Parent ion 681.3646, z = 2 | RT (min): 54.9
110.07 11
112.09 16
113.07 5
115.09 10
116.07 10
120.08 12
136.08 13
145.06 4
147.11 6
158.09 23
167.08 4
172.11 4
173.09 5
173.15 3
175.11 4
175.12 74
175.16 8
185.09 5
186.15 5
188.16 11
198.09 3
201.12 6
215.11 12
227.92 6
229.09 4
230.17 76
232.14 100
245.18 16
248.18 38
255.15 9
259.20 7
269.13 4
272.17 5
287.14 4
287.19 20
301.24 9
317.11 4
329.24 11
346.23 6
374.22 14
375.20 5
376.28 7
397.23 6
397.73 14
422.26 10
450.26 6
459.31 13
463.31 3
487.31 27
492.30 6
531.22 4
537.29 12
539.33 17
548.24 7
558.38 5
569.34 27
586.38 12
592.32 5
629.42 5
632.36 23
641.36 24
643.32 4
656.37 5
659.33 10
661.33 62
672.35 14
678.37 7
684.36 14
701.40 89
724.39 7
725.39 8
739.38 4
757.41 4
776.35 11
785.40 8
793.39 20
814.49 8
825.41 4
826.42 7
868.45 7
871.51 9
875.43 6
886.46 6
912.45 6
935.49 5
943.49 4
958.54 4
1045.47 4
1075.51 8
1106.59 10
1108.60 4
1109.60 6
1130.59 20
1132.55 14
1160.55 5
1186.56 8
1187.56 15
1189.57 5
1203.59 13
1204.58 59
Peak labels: 175.12: y1 | 232.14: y2 | 548.24: y6 | 661.33: y7 | 776.35: y8 | 875.43: y9 | 287.19: b1 | 374.22: b2 | 487.31: b3 | 586.38: b4 | 701.40: b5 | 814.49: b6 | 871.51: b7 | 958.54: b8 | 1130.59: b10 | 158.09: y1-NH3 | 215.11: y2-NH3 | 531.22: y6-NH3 | 643.32: y7-H2O | 259.20: a1 | 346.23: a2 | 459.31: a3 | 558.38: a4 | 145.06: internal GS | 201.12: internal SL | 317.11: internal GSGD | 112.09: R-NH3 immonium | 230.17: intact tag
Leading candidate: (tmt)-GSLVDIGSGDGR, 99%
Modified residues: a TMT 6/10/11-plex tag on the N-terminus
Calculated mass: 1360.7149 Da
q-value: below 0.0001
Protein: ATP synthase subunit C lysine N-methyltransferase (ATPSCKMT, Q6P4H8)
Position in protein: 90-101
Observed mass: 1360.715 Da
Stretches of unproven order: G9-D10

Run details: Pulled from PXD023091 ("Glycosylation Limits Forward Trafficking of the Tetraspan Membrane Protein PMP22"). Species sampled: Homo sapiens. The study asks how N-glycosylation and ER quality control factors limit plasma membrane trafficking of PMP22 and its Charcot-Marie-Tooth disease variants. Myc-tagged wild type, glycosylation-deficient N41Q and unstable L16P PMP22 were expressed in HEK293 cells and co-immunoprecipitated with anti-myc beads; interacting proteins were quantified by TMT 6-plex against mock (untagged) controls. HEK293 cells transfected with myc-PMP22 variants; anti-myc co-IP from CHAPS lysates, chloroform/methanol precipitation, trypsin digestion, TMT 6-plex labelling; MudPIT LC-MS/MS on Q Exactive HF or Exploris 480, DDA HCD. The digesting enzyme was trypsin. Frag. method: HCD.